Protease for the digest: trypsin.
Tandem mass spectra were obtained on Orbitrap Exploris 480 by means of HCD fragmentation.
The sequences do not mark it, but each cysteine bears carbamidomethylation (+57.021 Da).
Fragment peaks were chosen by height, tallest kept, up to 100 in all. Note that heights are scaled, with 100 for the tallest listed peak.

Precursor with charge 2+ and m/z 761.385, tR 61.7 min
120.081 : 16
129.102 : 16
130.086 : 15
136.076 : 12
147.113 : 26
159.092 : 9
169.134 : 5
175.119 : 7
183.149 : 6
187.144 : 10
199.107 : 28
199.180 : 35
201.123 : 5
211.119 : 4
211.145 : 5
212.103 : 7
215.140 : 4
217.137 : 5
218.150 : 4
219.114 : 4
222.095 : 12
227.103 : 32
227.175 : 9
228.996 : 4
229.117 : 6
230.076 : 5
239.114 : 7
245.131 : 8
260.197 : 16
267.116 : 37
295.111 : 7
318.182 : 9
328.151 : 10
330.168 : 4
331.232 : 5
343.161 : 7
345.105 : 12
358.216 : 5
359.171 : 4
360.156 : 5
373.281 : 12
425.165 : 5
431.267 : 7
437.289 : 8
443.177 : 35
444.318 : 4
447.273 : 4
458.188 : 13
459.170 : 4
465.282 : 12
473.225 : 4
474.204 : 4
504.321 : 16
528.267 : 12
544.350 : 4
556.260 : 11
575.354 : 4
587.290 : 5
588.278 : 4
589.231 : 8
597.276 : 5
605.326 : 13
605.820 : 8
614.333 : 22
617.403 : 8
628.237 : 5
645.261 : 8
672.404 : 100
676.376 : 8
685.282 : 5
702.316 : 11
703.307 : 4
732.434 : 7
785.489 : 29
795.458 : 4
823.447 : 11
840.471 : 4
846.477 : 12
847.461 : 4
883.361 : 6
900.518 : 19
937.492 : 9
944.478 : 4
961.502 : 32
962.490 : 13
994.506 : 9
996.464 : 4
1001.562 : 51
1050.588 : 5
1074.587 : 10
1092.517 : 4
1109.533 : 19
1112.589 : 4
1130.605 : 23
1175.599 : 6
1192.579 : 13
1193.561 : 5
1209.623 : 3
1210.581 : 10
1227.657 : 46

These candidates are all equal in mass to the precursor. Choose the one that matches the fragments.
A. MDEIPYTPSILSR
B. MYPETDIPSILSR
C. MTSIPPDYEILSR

The answer is MYPETDIPSILSR, option B. Matched b and y ions stand at 3 for A, 10 for B and 1 for C.

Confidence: 99%
Labelled peaks:
Y immonium 136.076
y1 175.119
a2 267.116
b2 295.111
PET internal 328.151
TDI internal 330.168
PETD internal 443.177
PETDI internal 556.260
y5 575.354
y11-H2O 2+ 605.326
y11-NH3 2+ 605.820
y11 2+ 614.333
y6 672.404
y7 785.489
y8 900.518
y9 1001.562
y10-H2O 1112.589
y10 1130.605
y11 1227.657
Likely interfering peptide: IITHPNFNGNTLDNDIMLIK (3+), giving y1 147.113, b2 227.175, y2 260.197, y3 373.281, b4 465.282, y4 504.321, y5 617.403, b6 676.376, y6 732.434, b7 823.447, y7 846.477, b8 937.492, y8 961.502, b9 994.506, y9 1074.587